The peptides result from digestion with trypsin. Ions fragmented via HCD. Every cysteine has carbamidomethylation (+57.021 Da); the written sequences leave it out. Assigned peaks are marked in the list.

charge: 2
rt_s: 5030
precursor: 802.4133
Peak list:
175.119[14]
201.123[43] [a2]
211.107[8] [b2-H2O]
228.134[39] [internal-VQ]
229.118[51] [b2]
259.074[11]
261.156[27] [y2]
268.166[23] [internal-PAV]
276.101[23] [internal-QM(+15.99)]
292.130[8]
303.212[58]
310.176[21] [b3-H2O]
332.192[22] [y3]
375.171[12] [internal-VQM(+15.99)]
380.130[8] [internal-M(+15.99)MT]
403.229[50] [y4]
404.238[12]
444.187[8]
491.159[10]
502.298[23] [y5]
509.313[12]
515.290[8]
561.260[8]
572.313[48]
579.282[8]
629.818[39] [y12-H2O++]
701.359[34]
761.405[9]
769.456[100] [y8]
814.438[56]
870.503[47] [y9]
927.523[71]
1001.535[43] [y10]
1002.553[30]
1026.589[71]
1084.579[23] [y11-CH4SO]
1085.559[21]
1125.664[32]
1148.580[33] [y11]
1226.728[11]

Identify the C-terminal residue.
Lysine, i.e. K.

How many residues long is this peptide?
It has 15 residues.

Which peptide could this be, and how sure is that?
EVVQM(+15.99)MTPAVVAANK - 98%
Probable co-eluting peptide: AGYSTVVLIEGPDKR/2 at m/z 802.94, with y1 175.12, b3 292.13, y2 303.21, y4 515.29, y5 572.31, y6 701.36, y7 814.44, y8 927.52, y9 1026.59, y10 1125.66